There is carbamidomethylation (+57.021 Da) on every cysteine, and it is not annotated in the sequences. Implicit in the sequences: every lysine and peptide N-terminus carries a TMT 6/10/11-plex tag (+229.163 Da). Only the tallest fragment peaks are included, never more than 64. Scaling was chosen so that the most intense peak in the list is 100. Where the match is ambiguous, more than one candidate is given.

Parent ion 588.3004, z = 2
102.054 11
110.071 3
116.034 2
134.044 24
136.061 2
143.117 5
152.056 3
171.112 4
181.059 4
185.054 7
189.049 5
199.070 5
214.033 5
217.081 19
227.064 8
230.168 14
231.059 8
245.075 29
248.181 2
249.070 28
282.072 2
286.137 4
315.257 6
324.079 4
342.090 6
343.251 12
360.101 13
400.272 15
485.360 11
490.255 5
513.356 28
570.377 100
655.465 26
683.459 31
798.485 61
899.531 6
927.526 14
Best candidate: LGLGIDEDD, probability 99%
PTMs: only the fixed ones; Molecular formula: C47[13C]4H83N10[15N]O20; Mass error: -4.9 ppm; Intensity explained: 90%; Bond coverage: 8 of 8; Protein's organism: Homo sapiens; Observed mass: 1174.586 Da; Residues whose order the peaks leave open: none
Assigned peaks: y1 134.04; y2 249.07; b1 343.25; b2 400.27; b3 513.36; b4 570.38; b5 683.46; b6 798.49; b7 927.53; y1-H2O 116.03; y2-H2O 231.06; y3-H2O 360.10; a1 315.26; a3 485.36; a5 655.47; a7 899.53; internal GL-CO 143.12; internal GL 171.11; internal DE-CO 217.08; internal DE-H2O 227.06; internal DE 245.08; internal GID 286.14; imm. E 102.05; whole tag 230.17

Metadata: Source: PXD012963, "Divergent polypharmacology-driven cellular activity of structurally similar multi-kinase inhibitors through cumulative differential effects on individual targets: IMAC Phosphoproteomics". Sample organism: Homo sapiens. Experimental condition: strain: NCI-H1155; material: cells; health: lung cancer cell line; dose: 1 µM; time: 3 h; extract: IMAC phosphopeptide enrichment; tmt channels: DMSO vehicle, foretinib, cabozantinib (duplicates each). Digested with trypsin. Analysis was carried out on Q Exactive.